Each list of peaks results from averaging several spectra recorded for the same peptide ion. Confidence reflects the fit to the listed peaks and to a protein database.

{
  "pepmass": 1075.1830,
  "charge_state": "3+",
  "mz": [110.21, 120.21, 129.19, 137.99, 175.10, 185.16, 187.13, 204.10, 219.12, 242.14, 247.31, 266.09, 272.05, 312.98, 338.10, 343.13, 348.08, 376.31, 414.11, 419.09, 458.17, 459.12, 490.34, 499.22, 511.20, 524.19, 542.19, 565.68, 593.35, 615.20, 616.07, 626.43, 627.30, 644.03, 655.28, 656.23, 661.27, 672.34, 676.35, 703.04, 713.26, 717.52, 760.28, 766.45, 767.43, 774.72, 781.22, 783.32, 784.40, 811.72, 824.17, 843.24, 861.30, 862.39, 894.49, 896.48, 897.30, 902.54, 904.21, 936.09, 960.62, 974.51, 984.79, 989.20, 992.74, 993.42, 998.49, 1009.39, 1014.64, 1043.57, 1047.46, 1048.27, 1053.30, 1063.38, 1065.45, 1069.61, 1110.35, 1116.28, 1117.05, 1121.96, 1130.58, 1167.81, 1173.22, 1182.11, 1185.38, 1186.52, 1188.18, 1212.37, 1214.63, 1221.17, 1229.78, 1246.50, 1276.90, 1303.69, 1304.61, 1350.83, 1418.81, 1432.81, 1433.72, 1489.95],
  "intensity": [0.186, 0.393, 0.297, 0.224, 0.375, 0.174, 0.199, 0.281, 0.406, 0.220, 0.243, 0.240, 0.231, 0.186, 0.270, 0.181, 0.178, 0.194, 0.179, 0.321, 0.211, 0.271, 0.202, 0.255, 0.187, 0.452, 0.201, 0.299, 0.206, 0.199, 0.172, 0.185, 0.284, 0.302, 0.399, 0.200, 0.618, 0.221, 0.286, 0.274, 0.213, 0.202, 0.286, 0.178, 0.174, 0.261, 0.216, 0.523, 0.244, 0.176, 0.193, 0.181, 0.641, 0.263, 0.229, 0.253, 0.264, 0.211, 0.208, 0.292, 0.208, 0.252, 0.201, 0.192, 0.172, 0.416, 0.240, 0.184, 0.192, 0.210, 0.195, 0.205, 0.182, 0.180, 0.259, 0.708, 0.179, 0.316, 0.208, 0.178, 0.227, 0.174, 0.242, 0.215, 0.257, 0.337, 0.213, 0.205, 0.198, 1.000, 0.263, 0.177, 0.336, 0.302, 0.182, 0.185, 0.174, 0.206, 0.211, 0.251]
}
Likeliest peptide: FVGDVHQPLHVGFQDDEGGNTITVHWYR, high
PTMs: none
Calculated mass: 3222.5271 Da
Explained intensity: 38%
Backbone bonds with an ion: 16 of 27
Fragment annotation:
175.10,y1
338.10,y2
524.19,y3
661.27,y4
760.28,y5
861.30,y6
974.51,y7
1246.50,y10
1303.69,y11
1047.46,y18(2+)
1116.28,y19(2+)
1221.17,y21(2+)
419.09,b4
655.28,b6
783.32,b7
993.42,b9
1130.58,b10
565.68,b10(2+)
644.03,b12(2+)
1433.72,b13
717.52,b13(2+)
1182.11,b22(2+)
1350.83,b25(2+)
219.12,a2
627.30,a6
120.21,F immonium
656.23,b6+i
784.40,b7+i
1304.61,y11+i

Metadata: Species of origin: Zea mays. Fragmentation type: HCD. MS2 resolution: low (0.5 m/z tolerance).